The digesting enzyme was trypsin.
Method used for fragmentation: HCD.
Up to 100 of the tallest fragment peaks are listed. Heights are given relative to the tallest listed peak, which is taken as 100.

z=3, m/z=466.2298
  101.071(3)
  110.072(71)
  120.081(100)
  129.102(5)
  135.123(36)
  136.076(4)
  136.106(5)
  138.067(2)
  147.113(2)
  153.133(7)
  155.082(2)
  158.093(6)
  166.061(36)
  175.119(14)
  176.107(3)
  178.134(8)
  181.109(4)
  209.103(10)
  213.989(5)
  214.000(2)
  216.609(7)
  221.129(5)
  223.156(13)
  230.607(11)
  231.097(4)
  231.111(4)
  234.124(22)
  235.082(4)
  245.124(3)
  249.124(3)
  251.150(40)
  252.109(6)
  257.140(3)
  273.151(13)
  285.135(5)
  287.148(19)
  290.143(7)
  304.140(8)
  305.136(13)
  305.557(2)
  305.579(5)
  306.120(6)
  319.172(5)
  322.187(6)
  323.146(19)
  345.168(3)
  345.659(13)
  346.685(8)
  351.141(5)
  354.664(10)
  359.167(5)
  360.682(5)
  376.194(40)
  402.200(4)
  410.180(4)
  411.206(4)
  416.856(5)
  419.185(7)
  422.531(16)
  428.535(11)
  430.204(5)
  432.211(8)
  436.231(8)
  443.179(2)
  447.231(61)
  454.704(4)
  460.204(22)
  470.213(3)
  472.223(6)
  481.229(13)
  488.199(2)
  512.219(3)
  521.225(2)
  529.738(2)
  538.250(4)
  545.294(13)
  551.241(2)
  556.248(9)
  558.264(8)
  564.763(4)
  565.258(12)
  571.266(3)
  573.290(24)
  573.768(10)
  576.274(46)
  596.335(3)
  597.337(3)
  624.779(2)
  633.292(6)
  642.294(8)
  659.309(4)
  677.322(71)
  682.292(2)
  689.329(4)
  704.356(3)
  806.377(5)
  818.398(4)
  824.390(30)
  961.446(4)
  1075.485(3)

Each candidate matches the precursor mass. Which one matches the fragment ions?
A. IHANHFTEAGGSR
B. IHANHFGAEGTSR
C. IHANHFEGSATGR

A, that is, IHANHFTEAGGSR.

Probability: 99%
Assignments: y1+ at 175.12, y3+ at 319.17, y4+ at 376.19, y5+ at 447.23, y6+ at 576.27, y7+ at 677.32, y8+ at 824.39, y9+ at 961.45, y9++ at 481.23, y10+ at 1075.49, y10++ at 538.25, y11++ at 573.77, y12++ at 642.29, y12+++ at 428.54, b2+ at 251.15, b3+ at 322.19, b4+ at 436.23, b5+ at 573.29, b5++ at 287.15, b6++ at 360.68, b7++ at 411.21, y1-NH3+ at 158.09, y2-NH3+ at 245.12, y4-NH3+ at 359.17, y5-NH3+ at 430.20, y6-H2O+ at 558.26, y7-H2O+ at 659.31, y8-H2O+ at 806.38, y9-H2O++ at 472.22, y10-NH3++ at 529.74, y11-H2O++ at 564.76, y11-NH3++ at 565.26, y12-H2O++ at 633.29, b7-H2O++ at 402.20, a2+ at 223.16, a5+ at 545.29, HA-CO internal at 181.11, HA internal at 209.10, FT-CO internal at 221.13, TE internal at 231.10, FT-H2O internal at 231.11, FT internal at 249.12, NH internal at 252.11, HF-CO internal at 257.14, HF internal at 285.14, HAN internal at 323.15, HANH internal at 460.20, ANHF internal at 470.21, H immonium at 110.07, F immonium at 120.08